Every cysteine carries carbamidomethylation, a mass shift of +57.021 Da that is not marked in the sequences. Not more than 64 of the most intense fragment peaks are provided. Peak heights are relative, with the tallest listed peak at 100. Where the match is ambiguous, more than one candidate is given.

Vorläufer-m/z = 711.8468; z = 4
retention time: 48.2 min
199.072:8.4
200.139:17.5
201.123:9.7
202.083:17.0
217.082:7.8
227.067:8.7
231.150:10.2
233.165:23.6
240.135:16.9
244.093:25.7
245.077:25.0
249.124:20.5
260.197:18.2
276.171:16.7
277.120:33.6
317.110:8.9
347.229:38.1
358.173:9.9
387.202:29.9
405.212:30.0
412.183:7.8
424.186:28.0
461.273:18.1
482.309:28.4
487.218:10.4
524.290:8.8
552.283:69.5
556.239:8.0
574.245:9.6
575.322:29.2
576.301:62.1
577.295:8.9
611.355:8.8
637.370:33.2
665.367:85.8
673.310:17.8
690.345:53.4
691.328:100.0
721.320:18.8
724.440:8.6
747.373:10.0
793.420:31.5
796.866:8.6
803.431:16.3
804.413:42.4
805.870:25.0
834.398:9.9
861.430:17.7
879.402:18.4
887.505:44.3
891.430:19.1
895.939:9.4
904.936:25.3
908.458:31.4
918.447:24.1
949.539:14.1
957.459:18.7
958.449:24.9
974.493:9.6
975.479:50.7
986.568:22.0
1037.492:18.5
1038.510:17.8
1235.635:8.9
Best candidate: KFEFIQDESGGDKEFLGNLDNNSLK, near certain, 99%
Modifications: none; Chemical formula: C125H190N32O44; Share of listed intensity explained: 57%; Cleavages seen: 16 of 24; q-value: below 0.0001
Annotation: {"b5": 665.367, "b4": 552.283, "y6": 690.345, "y3": 347.229, "int(FE)": 277.120, "a5": 637.370, "b6": 793.420, "b7": 908.458, "b3": 405.212, "b3-H2O": 387.202, "y5": 575.322, "int(FEF)": 424.186, "int(QD)": 244.093, "int(DE)": 245.077, "b14^2": 805.870, "int(FE-CO)": 249.124, "b7-NH3": 891.430, "y9-NH3": 957.459, "b8": 1037.492, "b15^2": 879.402, "y2": 260.197, "y4": 461.273, "y6-NH3": 673.310, "int(NS)": 202.083, "b2": 276.171, "y7": 803.431, "int(GGDK)": 358.173, "int(SL)": 201.123, "y9": 974.493, "y17-NH3^2": 895.939, "int(SGGD)": 317.110, "a4": 524.290, "int(DE-H2O)": 227.067, "b14-H2O^2": 796.866, "int(ES-H2O)": 199.072, "int(ES)": 217.082}

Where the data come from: Taxon: Mus musculus. Experimental condition: strain: GAN-KP gastric cancer cells; material: extracellular vesicles from conditioned medium. Proteolysis was carried out with trypsin. The mass spectrometer used for acquisition was Q Exactive.